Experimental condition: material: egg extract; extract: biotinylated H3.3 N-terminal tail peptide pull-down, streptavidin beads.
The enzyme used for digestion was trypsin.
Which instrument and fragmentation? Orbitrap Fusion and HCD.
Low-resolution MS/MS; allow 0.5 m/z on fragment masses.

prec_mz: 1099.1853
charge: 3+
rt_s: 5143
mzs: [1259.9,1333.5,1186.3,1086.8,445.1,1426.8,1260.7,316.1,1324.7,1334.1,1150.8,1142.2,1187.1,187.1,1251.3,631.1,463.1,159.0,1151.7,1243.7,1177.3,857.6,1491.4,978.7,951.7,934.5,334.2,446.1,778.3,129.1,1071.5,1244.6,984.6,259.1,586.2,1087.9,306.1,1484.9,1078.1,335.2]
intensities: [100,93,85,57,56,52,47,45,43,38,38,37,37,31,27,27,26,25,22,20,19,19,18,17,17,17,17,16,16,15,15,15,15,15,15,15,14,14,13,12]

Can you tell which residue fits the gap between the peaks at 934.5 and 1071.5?
The gap amounts to 137.0; the matching residue is histidine (H) at residue mass 137.1.

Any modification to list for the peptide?
No, none to report.

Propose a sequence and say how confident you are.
{"DAEEWFFAQSEELNKEVATHTEQIQTSK": "secure, 99%"}

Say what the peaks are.
463.1 (y4), 934.5 (y8), 1071.5 (y9), 1243.7 (y11), 857.6 (y15++), 978.7 (y17++), 1086.8 (y19++), 1150.8 (y20++), 1186.3 (y21++), 1259.9 (y22++), 1333.5 (y23++), 187.1 (b2), 316.1 (b3), 445.1 (b4), 631.1 (b5), 778.3 (b6), 129.1 (y1-H2O), 1177.3 (y21-H2O++), 446.1 (b4 isotope), 1244.6 (y11 isotope)

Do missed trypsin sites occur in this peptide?
Missed after K15; count 1.

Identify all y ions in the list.
y4, y8, y9, y11, y15, y17, y19, y20, y21, y22 and y23.

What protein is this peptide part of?
Keratin, type I cytoskeletal 19 (krt19.L, A0A8J0TRW3), residues 290 to 317; it is shared, with other genes numbering 1.

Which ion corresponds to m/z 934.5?
m/z 934.5 is due to y8, that is, the last 8 residues (TEQIQTSK), charge 1+.